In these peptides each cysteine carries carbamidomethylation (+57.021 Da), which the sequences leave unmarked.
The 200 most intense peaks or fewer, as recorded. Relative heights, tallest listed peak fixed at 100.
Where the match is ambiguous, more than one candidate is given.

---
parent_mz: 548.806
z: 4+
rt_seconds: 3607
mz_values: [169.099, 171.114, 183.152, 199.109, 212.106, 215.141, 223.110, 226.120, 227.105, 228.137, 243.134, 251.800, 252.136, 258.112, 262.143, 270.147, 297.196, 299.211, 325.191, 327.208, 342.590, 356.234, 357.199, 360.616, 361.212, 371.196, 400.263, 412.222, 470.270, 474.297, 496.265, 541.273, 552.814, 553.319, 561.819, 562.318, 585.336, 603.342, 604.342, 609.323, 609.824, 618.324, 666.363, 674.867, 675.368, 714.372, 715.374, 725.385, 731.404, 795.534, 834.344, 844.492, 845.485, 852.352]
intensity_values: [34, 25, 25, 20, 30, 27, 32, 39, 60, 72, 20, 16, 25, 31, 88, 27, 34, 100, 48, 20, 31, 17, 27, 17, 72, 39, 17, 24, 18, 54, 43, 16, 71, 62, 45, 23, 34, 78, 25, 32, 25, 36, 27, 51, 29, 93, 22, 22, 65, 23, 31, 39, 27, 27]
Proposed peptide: IPGGLSEAKPATPEIQEIVDK, probability 90%
Explained intensity: 69%
Backbone bonds with an ion: 9 of 20
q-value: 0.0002
From protein: Cystatin-A (CSTA, P01040)
Residues: 2-22
Precursor neutral mass: 2191.195 Da
Order not fixed by the main ion series: I1-G4, L5-A8, K9-T12, P13-E14, D20-K21
Annotated peaks: [(169.099, "internal PA"), (171.114, "internal GL"), (183.152, "a2"), (199.109, "internal TP"), (212.106, "internal PGG"), (227.105, "internal PE"), (228.137, "internal GGL"), (252.136, "internal PAT-H2O"), (258.112, "internal QE"), (262.143, "y2"), (270.147, "internal PAT"), (297.196, "a4"), (325.191, "b4"), (357.199, "y6-H2O²⁺"), (361.212, "y3"), (371.196, "internal EIQ"), (412.222, "internal PGGLS"), (470.270, "internal QEIV"), (474.297, "y4"), (552.814, "b12-H2O²⁺"), (553.319, "b12-H2O²⁺ isotope"), (561.819, "b12²⁺"), (562.318, "b12²⁺ isotope"), (585.336, "y5-H2O"), (603.342, "y5"), (604.342, "y5 isotope"), (674.867, "b14²⁺"), (675.368, "b14²⁺ isotope"), (714.372, "y6-NH3"), (715.374, "y6-NH3 isotope"), (725.385, "b8"), (731.404, "y6"), (844.492, "y7")]

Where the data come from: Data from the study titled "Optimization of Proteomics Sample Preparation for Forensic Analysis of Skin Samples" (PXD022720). This sample is of Homo sapiens origin. Experimental condition: material: epidermal skin (pooled from donors); extract: ProteaseMAX surfactant; time: 16 h trypsin digestion; digestion temperature: 37 °C. Peptides were generated by digestion with trypsin. Mass spectrometer: Q Exactive.